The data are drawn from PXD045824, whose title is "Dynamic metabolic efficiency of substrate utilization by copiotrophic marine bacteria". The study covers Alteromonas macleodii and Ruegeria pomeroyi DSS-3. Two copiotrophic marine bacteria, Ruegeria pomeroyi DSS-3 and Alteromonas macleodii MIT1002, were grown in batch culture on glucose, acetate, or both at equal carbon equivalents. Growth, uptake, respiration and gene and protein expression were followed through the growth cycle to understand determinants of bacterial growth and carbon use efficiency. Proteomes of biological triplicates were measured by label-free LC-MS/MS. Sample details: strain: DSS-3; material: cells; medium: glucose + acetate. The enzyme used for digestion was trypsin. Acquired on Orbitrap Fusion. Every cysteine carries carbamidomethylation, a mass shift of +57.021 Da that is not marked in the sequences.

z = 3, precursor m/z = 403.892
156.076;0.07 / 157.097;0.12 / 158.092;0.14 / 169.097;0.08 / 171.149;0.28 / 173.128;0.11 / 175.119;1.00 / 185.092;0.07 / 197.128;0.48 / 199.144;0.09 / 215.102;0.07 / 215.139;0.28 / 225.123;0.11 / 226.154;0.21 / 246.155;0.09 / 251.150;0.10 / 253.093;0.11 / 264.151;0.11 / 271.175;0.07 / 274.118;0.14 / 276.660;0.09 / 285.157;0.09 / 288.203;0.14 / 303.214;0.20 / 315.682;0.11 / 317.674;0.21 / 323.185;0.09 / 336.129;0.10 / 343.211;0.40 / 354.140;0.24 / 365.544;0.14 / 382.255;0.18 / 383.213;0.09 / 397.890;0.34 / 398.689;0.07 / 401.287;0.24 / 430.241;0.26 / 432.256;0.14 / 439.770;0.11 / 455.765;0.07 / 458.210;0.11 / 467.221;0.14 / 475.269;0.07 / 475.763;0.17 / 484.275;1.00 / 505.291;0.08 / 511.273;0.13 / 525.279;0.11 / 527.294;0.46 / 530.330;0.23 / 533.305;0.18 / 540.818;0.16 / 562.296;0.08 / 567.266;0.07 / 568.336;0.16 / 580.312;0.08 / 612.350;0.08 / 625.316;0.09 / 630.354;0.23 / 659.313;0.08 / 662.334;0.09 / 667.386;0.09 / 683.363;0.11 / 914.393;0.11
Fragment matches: y1 = 175.119, y2 = 288.203, y3 = 401.287, y4 = 530.330, y5 = 667.386, y7²⁺ = 455.765, y8²⁺ = 484.275, y8³⁺ = 323.185, y9²⁺ = 540.818, y1-NH3 = 158.092, y2-NH3 = 271.175, y8-H2O²⁺ = 475.269, y8-NH3²⁺ = 475.763, b2-H2O = 225.123, b5-H2O = 525.279, b6-H2O = 662.334, a2 = 215.139, p-H2O³⁺ = 397.890
Peptide candidates:
1. ELGSRHEIIR: 45%
2. ELGSRHELIR: 45%
Mass alone cannot separate the I and L versions.
Precursor neutral mass: 1208.654 Da